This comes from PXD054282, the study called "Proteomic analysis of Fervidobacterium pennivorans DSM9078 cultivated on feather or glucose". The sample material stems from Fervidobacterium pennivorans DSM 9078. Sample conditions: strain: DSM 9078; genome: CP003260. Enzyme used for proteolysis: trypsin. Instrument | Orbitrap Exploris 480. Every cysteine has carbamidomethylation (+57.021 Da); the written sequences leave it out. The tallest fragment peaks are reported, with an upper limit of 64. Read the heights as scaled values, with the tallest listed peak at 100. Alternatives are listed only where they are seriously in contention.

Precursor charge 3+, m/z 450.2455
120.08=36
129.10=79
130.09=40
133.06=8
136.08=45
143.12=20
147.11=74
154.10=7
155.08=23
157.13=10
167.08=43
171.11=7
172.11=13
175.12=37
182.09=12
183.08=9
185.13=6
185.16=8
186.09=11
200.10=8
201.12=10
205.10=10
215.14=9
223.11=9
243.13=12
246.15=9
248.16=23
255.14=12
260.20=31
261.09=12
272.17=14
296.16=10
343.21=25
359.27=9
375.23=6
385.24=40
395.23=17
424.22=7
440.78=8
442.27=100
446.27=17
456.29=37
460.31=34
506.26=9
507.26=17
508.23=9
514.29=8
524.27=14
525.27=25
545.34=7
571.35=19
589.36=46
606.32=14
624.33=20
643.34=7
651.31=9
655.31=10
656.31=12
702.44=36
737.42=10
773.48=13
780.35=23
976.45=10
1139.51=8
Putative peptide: AVEHVN(deam)EIIAPR (95%)
PTMs: deamidation on N6
Precursor mass error: +0.0 ppm
Intensity explained: 15%
Bonds covered: 7 of 11
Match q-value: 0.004
Protein match: Enolase (eno, H9UEN1)
Position in protein: 68-79
Neutral mass: 1347.715 Da
Order taken from the database: A1-V2, E3-N6
Ions assigned:
175.12 y1
456.29 y4
343.21 y3
780.35 b7
143.12 a2
272.17 y2
172.11 y3++
255.14 y2-NH3
651.31 b6
171.11 b2